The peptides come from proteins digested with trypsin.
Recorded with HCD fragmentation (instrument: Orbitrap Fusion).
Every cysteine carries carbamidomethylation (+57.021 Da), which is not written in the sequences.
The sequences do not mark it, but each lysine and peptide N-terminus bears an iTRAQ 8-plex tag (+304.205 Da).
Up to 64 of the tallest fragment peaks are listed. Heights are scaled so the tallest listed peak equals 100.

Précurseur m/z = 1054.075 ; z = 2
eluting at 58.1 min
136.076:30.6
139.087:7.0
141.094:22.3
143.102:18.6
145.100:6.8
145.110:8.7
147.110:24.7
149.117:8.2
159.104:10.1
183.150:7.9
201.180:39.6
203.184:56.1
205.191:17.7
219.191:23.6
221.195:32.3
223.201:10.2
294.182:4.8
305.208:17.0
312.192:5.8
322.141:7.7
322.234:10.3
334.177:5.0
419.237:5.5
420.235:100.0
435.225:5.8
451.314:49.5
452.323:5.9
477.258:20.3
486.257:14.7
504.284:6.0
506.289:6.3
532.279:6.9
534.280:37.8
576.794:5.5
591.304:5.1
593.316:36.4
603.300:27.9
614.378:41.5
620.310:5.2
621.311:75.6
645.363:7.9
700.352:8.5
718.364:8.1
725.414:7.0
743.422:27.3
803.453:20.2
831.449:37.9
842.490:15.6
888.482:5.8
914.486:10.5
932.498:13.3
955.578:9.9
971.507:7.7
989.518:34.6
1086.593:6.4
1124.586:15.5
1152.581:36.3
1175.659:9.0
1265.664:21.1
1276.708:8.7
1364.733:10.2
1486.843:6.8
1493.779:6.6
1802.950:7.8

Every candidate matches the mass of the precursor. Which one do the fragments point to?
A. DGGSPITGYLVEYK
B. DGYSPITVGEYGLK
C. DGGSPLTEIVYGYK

A, which is DGGSPITGYLVEYK.

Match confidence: very strong
Assigned peaks: Y immonium = 136.076; internal PIT-H2O = 294.182; internal PIT = 312.192; internal TGY = 322.141; internal GYL = 334.177; b1 = 420.235; internal ITGY = 435.225; y1 = 451.314; b2 = 477.258; a3 = 506.289; internal PITGY = 532.279; b3 = 534.280; a4 = 593.316; b4-H2O = 603.300; y2 = 614.378; b4 = 621.311; internal PITGYL = 645.363; b5-H2O = 700.352; b5 = 718.364; y3-H2O = 725.414; y3 = 743.422; a6 = 803.453; b6 = 831.449; y4 = 842.490; b7-H2O = 914.486; b7 = 932.498; y5 = 955.578; b8-H2O = 971.507; b8 = 989.518; a9 = 1124.586; b9 = 1152.581; y7 = 1175.659; b10 = 1265.664; y8 = 1276.708; b11 = 1364.733; y10 = 1486.843; b12 = 1493.779